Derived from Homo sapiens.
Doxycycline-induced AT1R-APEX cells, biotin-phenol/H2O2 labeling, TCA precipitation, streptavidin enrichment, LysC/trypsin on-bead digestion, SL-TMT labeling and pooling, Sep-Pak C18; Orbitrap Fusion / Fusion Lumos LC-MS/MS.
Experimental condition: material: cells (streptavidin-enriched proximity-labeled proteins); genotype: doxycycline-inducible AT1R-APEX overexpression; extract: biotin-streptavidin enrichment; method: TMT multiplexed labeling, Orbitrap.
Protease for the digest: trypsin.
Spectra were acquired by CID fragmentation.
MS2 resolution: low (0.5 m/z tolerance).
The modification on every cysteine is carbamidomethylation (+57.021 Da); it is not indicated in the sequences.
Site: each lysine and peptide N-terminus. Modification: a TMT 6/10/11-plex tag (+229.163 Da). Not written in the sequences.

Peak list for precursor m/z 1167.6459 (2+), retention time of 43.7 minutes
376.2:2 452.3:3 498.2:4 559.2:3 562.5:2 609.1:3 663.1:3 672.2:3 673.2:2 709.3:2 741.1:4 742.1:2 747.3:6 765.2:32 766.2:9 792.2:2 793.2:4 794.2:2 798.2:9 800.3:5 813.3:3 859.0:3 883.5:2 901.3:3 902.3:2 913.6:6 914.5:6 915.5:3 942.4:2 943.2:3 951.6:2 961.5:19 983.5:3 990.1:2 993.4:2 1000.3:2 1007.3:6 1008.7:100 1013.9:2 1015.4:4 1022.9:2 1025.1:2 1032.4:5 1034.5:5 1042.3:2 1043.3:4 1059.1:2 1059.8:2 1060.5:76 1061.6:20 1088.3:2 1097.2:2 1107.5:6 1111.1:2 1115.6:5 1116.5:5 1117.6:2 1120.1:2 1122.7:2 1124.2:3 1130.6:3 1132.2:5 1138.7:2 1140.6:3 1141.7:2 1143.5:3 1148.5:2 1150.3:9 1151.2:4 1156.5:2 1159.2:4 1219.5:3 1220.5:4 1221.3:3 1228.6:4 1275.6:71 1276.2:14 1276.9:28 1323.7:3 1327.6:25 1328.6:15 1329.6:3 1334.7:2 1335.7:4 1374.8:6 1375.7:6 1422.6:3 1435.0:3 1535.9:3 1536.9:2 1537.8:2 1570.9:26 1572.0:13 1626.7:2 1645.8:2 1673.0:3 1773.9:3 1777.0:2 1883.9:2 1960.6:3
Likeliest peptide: DTILQTVDLVSQETGEK (fairly high)
Monoisotopic mass: 2333.2732 Da | Mass error: +1.7 ppm | Bonds covered: 10 of 16 | Organism: Homo sapiens | Observed mass: 2333.277 Da | Order taken from the database: D1-I3, S11-E13, T14-E16
Matched peaks:
m/z 376.2: y1+
m/z 663.1: y4+
m/z 1007.3: y7+
m/z 1219.5: y9+
m/z 1334.7: y10+
m/z 559.2: b3+
m/z 672.2: b4+
m/z 800.3: b5+
m/z 901.3: b6+
m/z 1115.6: b8+
m/z 1228.6: b9+
m/z 1327.6: b10+
m/z 883.5: b6-H2O+
m/z 983.5: b7-NH3+
m/z 673.2: b4+ isotope
m/z 1328.6: b10+ isotope